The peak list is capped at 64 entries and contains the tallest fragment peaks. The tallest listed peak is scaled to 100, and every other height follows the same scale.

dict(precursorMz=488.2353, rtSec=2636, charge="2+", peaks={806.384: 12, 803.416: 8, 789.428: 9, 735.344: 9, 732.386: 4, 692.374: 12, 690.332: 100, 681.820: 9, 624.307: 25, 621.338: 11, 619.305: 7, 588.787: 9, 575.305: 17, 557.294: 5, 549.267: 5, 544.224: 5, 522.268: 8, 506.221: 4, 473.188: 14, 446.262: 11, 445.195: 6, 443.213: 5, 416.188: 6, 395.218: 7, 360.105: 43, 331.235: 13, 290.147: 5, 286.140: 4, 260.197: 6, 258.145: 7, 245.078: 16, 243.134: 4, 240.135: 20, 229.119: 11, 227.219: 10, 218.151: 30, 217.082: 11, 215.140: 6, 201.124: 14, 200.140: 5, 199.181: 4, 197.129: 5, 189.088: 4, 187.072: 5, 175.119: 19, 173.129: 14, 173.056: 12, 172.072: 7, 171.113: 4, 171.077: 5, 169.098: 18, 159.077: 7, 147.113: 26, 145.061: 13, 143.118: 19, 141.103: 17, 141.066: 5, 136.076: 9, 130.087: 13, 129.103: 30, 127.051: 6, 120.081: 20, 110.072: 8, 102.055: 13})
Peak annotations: 147.113 = y1 +K | 218.151 = y2 +A | 331.235 = y3 +I | 446.262 = y4 +D | 575.305 = y5 +E | 690.332 = y6 +D | 803.416 = y7 +I | 173.056 = b2 +DG | 286.140 = b3 +I | 129.103 = y1-H2O | 130.087 = y1-NH3 | 200.140 = y2-H2O | 201.124 = y2-NH3 | 557.294 = y5-H2O | 145.061 = a2 | 258.145 = a3 | 360.105 = int DED | 473.188 = int IDED | 102.055 = imm E
Hits:
- DGIDEDIAK: 0.99
Molecular formula: C40H66N10O18
Theoretical neutral mass: 974.4557 Da
Explained intensity: 48%
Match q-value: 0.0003
Protein match: Calnexin (canx, F1QKS4)
Residues: 99-107
Organism: Danio rerio
Residues whose order the peaks leave open: D1-G2

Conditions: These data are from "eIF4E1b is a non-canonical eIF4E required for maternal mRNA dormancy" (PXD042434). The sample was taken from Danio rerio. The proteins were cleaved with trypsin. Fragmentation used: HCD.